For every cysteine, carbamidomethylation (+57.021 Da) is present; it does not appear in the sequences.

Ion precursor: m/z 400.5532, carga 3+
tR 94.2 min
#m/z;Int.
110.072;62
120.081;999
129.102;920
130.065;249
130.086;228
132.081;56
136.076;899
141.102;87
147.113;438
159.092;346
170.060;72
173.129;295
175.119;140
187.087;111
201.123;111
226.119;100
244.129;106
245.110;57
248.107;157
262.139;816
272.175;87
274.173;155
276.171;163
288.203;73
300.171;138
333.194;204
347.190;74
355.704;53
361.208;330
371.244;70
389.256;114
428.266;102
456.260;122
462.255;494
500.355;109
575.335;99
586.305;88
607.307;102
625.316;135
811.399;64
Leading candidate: FKLWYTVDK - 99%
Mods: none
Chemical formula: C60H86N12O14
Calculated mass: 1198.6386 Da
Precursor error: -0.7 ppm
Bond coverage: 7 of 8
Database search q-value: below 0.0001
Source protein: NADH-cytochrome b5 reductase 3 (Cyb5r3, Q9DCN2)
Position in protein: 233-241
Taxon: Mus musculus
Measured neutral mass: 1198.638 Da
Order not shown by the fragments: F1-K2
Interpreted peaks: Imm-F (120.081), y1-H2O (129.102), y1-NH3 (130.086), Imm-Y (136.076), y1 (147.113), Imm-W (159.092), int(TV-CO) (173.129), int(TV) (201.123), y2-H2O (244.129), y2-NH3 (245.110), y2 (262.139), int(LW-CO) (272.175), b2 (276.171), int(LW) (300.171), y3 (361.208), b3-H2O (371.244), b3 (389.256), int(KLW) (428.266), y4 (462.255), b4 (575.335), y5-H2O (607.307), y5 (625.316), y6 (811.399)

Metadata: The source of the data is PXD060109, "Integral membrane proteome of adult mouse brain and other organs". Material from Mus musculus was analysed. Sample details: genotype: wild type; material: skeletal muscle; extract: integral membrane fraction (carbonate-extracted); time: adult. Digestion was done with trypsin.